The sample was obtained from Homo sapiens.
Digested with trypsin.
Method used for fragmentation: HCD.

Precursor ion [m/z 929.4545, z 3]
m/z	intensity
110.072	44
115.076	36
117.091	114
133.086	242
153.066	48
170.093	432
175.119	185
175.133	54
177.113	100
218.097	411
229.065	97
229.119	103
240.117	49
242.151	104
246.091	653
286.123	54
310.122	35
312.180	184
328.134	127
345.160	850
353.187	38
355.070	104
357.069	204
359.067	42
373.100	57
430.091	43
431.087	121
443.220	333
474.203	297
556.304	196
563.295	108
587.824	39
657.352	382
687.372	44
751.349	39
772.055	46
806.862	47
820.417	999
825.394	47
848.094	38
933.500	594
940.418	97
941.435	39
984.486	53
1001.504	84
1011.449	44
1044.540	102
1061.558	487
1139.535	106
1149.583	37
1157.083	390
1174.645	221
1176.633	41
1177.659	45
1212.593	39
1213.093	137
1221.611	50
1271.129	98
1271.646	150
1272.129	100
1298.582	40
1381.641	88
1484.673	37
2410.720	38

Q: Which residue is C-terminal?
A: R, arginine.

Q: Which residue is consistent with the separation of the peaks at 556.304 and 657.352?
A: Between the peaks lies a gap of 101.048, matching threonine (T), for which the residue mass is 101.048.

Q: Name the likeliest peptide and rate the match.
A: NMVEPSQHIFDDAQLQIYTLMHR 99%

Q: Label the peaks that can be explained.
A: 175.119 = y1+ | 312.180 = y2+ | 443.220 = y3+ | 556.304 = y4+ | 657.352 = y5+ | 820.417 = y6+ | 933.500 = y7+ | 1061.558 = y8+ | 1174.645 = y9+ | 587.824 = y9++ | 687.372 = y11++ | 1157.083 = y19++ | 1221.611 = y20++ | 1271.129 = y21++ | 246.091 = b2+ | 345.160 = b3+ | 474.203 = b4+ | 1298.582 = b11+ | 806.862 = b14++ | 1044.540 = y8-NH3+ | 1212.593 = y20-H2O++ | 1213.093 = y20-NH3++ | 229.065 = b2-NH3+ | 328.134 = b3-NH3+ | 218.097 = a2+ | 229.119 = internal VE | 242.151 = internal QL | 563.295 = internal PSQHI | 110.072 = immonium H

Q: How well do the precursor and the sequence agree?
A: Calculated m/z 929.4511 implies an error of +3.6 ppm.

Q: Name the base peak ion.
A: Peak at m/z 820.417, assigned y6+: the last 6 residues (YTLMHR), charge 1+.

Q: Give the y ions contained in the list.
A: y1, y2, y3, y4, y5, y6, y7, y8, y9, y11, y19, y20 and y21.

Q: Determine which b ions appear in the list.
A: b2, b3, b4, b11 and b14.